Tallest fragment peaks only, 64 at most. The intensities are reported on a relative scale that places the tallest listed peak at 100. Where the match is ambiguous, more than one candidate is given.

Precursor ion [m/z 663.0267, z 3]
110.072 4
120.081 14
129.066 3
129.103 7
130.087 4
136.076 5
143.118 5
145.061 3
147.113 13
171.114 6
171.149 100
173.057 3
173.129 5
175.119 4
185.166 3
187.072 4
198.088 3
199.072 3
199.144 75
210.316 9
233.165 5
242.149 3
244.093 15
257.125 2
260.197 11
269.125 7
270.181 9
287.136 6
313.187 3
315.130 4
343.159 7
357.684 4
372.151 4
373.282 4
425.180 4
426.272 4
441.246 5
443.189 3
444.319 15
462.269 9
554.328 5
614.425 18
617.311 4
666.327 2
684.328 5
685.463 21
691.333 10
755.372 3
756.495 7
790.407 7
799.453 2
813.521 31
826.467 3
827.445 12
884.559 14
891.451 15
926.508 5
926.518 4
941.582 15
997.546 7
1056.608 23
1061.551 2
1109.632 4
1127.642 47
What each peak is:
m/z 175.119: y1 +R
m/z 462.269: y4 +SIS
m/z 691.333: y6 +ND
m/z 790.407: y7 +V
m/z 891.451: y8 +T
m/z 1061.551: y10 +AV
m/z 617.311: b5
m/z 357.684: b6++ +P
m/z 827.445: b7 +I
m/z 926.508: b8 +V
m/z 997.546: b9 +A
m/z 799.453: a7
m/z 136.076: imm(Y)
Putative IDs:
- YRPQ(deam)APIVAVTVNDSISR: 0.85
Modified residues: deamidation on Q4 | Formula: C87H143N25O28 | Bonds covered: 10 of 17 | Protein match: Pyruvate kinase (pyk, P80885) | Neutral mass: 1986.058 Da | Order not shown by the fragments: Y1-A5, N13-D14, S15-S17

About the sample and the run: The sample was prepared from Bacillus subtilis subsp. subtilis str. 168. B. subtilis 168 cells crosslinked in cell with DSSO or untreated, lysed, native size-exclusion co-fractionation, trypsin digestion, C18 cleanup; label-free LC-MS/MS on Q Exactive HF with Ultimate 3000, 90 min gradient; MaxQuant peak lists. Sample conditions: strain: 168. The peptides come from proteins digested with trypsin.